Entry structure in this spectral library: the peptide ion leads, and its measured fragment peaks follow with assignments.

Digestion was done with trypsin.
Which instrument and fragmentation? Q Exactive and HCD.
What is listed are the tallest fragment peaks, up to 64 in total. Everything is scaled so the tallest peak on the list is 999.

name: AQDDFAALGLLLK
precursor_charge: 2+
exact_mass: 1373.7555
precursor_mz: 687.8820
mz_array: [200.102, 211.143, 216.097, 260.196, 284.196, 298.103, 298.176, 315.129, 332.109, 335.192, 355.234, 373.280, 378.129, 398.239, 403.197, 409.219, 413.130, 426.234, 430.156, 449.166, 472.249, 486.364, 488.285, 489.160, 497.307, 505.297, 516.280, 520.203, 525.302, 539.355, 543.386, 556.285, 557.290, 560.197, 643.358, 652.364, 656.470, 690.309, 727.506, 742.366, 743.369, 753.410, 798.543, 803.392, 832.451, 850.465, 856.450, 857.424, 890.419, 916.475, 945.609, 949.532, 971.477, 1020.557, 1060.636, 1077.590, 1086.505, 1146.610, 1148.562, 1164.621, 1175.662, 1187.556, 1277.704, 1286.694]
intensity_array: [173, 166, 59, 84, 71, 42, 103, 77, 54, 77, 40, 98, 41, 106, 48, 47, 39, 172, 50, 54, 64, 45, 62, 48, 73, 105, 56, 62, 80, 40, 207, 49, 56, 50, 69, 97, 159, 94, 267, 103, 157, 47, 314, 84, 88, 999, 72, 49, 68, 44, 186, 166, 79, 56, 182, 149, 86, 43, 59, 578, 633, 47, 109, 80]
annotation: ["b(2)", null, null, "y(2)", "int. LGL", "b(3)-NH3", null, "b(3)", null, null, "int. ALGL", "y(3)", "int. DDF", null, null, null, "b(4)-NH3", null, "b(4)", "int. DDFA", null, "y(4)", null, null, null, null, null, null, null, null, "y(5)", null, null, "b(5)-NH3", "y(12)-H2O++", "y(12)++", "y(6)", null, "y(7)", null, null, null, "y(8)", null, null, null, null, null, null, null, "y(9)", null, null, null, "y(10)", null, null, null, null, null, "y(11)", null, null, "y(12)-NH3"]
Assignment confidence: confident

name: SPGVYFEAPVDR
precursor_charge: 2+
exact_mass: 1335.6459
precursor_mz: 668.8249
mz_array: [203.102, 207.112, 212.102, 219.079, 221.128, 224.102, 226.155, 231.097, 235.107, 242.113, 243.111, 247.074, 249.072, 249.123, 254.150, 258.145, 283.143, 313.186, 323.171, 341.181, 345.223, 364.150, 394.143, 420.737, 421.238, 444.291, 446.260, 458.235, 469.239, 486.262, 517.296, 557.303, 629.368, 651.315, 686.344, 703.375, 725.391, 743.408, 774.411, 823.438, 824.440, 833.413, 838.471, 840.466, 841.468, 861.443, 901.444, 902.449, 941.508, 942.514, 943.517, 949.501, 972.475, 989.500, 996.475, 1086.530, 1089.577, 1090.583, 1095.543, 1103.543, 1107.571, 1111.570, 1152.566, 1205.610]
intensity_array: [64, 340, 69, 59, 81, 100, 51, 48, 135, 491, 81, 277, 78, 86, 118, 52, 51, 295, 48, 150, 82, 55, 92, 61, 90, 50, 129, 110, 114, 160, 143, 380, 84, 51, 257, 158, 92, 152, 153, 58, 87, 509, 61, 670, 999, 274, 48, 79, 81, 116, 127, 49, 58, 67, 938, 60, 68, 113, 110, 119, 134, 226, 287, 81]
annotation: [null, null, null, null, null, "b(3)-H2O", null, null, null, "b(3)", null, null, null, null, "int. PGV", null, null, "a(4)", "b(4)-H2O", "b(4)", null, null, null, null, null, null, null, null, "y(4)-NH3", "y(4)", null, "y(5)", null, "b(6)", "y(6)", null, null, null, null, null, null, "y(7)", null, null, null, null, null, null, null, null, null, null, null, null, "y(8)", null, null, null, "y(9)", null, null, null, "y(10)", null]
Assignment confidence: probable